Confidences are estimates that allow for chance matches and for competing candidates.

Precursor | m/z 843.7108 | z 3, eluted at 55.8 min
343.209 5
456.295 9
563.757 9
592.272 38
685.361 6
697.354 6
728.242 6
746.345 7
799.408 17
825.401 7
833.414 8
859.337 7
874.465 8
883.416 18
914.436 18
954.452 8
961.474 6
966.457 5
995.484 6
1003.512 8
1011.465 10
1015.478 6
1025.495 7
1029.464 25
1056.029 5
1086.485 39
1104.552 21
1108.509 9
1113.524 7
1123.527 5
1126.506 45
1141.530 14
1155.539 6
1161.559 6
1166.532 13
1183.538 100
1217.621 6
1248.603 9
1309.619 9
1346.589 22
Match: GYPGLKGDEGEAGDPGDDNNDIAPR
P(correct): 0.90
Close rivals: none in contention
Formula: C104H157N31O43
Calculated mass: 2528.1052 Da
Explained intensity: 49%
Bonds covered: 8 of 24
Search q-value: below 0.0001
Protein: Collagen alpha-1(VI) chain (COL6A1, P12109)
Taxon: Homo sapiens
Observed mass: 2528.111 Da
Fragment annotation: y_3 (343.209), y_4 (456.295), y_6 (685.361), y_7 (799.408), y_8 (914.436), y_9 (1029.464), y_10 (1086.485), y_11 (1183.538), y_11^2 (592.272), b_14 (1346.589)

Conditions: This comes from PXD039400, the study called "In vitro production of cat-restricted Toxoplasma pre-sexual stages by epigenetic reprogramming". The study's record names Homo sapiens and Toxoplasma gondii RH. Sample details: strain: RH AP2XII-1 mAID / AP2XI-2 mAID; material: infected human foreskin fibroblast cells; genotype: AP2XII-1 and AP2XI-2 conditional double knockdown (auxin-inducible degron); treatment: indole-3-acetic acid (AP2 depletion); time: 48 h; medium: DMEM with 10% fetal bovine serum. Protein cleavage by trypsin. Spectrometer: Q Exactive HF.